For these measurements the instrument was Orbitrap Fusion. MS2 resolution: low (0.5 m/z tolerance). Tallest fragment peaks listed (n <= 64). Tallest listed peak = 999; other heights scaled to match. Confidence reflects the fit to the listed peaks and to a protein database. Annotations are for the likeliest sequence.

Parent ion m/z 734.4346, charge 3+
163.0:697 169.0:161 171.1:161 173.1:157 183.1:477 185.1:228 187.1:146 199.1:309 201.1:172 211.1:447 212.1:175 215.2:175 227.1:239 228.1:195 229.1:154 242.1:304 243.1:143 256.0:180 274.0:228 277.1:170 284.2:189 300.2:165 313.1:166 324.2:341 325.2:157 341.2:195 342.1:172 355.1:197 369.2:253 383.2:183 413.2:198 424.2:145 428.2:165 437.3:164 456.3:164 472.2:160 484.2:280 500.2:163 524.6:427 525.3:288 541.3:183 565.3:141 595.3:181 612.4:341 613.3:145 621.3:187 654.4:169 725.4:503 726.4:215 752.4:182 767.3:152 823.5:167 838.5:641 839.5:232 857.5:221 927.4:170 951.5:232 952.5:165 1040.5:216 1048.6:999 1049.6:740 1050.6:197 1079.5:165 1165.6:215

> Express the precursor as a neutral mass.
2200.282 Da, found by subtracting 1.00728 from the m/z and multiplying the difference by 3.

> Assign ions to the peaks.
b2 173.1, b3 274.0, y2 284.2, b4-H2O 369.2, y3 383.2, a5 472.2, y4 484.2, b5 500.2, y5 612.4, y5 isotope 613.3, y6 725.4, y6 isotope 726.4, y7 838.5, y7 isotope 839.5, b9 927.4, y8 951.5, y8 isotope 952.5, b10 1040.5, y9 1048.6, y9 isotope 1049.6

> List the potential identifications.
GDTLLQALDLLPLLIQTVEK[Label:13C(6)15N(2)]
Assignment confidence: firm

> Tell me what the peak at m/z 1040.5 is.
The peak at m/z 1040.5 is b10: the first 10 residues (GDTLLQALDL), charge 1+.

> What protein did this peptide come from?
Stalled ribosome sensor GCN1 (GCN1, Q92616), residues 456 to 475.

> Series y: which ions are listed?
y2, y3, y4, y5, y6, y7, y8 and y9.